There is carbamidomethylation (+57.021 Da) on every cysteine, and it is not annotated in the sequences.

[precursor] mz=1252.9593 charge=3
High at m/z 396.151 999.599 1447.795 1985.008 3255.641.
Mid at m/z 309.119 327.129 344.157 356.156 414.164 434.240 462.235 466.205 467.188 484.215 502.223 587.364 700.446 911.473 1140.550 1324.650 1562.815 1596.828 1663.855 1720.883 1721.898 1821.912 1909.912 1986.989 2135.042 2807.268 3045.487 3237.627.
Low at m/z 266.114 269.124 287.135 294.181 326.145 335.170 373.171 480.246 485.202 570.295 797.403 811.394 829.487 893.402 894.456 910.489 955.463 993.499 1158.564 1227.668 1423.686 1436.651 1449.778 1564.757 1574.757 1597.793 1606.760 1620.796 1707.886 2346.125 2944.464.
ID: QSQSAPLTVEEQIM(ox)TIYTGTN(deam)GYLDGLEIGQVRK
Certainty: 90%
Not ruled out: none close
Mods: oxidation on M14 and deamidation on N21; Mass error: -0.1 ppm; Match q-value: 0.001; Protein: ATP synthase subunit alpha, chloroplastic (atpA, P56757); Species: Arabidopsis thaliana; Observed mass: 3755.856 Da; Order not shown by the fragments: Q1-Q3, S4-A5, P6-L7, V9-I13, M14-I16, G22-D25, G26-L27, G30-K34
Fragment matches: 269.12 = int. QSA-H2O | 287.14 = int. QSA | 294.18 = y5 2+ | 326.15 = b3-H2O | 327.13 = b3-NH3 | 344.16 = b3 | 414.16 = b4-NH3 | 484.22 = b5-H2O | 485.20 = b5-NH3 | 502.22 = b5 | 587.36 = y5 | 700.45 = y6 | 829.49 = y7 | 894.46 = b9-H2O | 911.47 = y17 2+ | 999.60 = y9 | 1447.80 = y13 | 1562.82 = y14 | 1663.86 = y15 | 1720.88 = y16 | 1721.90 = y16 isotope | 1821.91 = y17 | 1985.01 = y18 | 2346.13 = y21 | 2944.46 = y26 | 3045.49 = y27 | 3237.63 = y29-H2O | 3255.64 = y29

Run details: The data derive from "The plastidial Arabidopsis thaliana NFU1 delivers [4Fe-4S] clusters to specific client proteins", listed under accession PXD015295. The material is from Arabidopsis thaliana. Conditions of this sample: material: seedlings; time: 14 days; extract: anti-GFP co-immunoprecipitate. Peptides were generated by digestion with trypsin. For these measurements the instrument was Q Exactive. These are deconvoluted peaks, so an ion of higher charge, the precursor included, can appear at its 1+ m/z.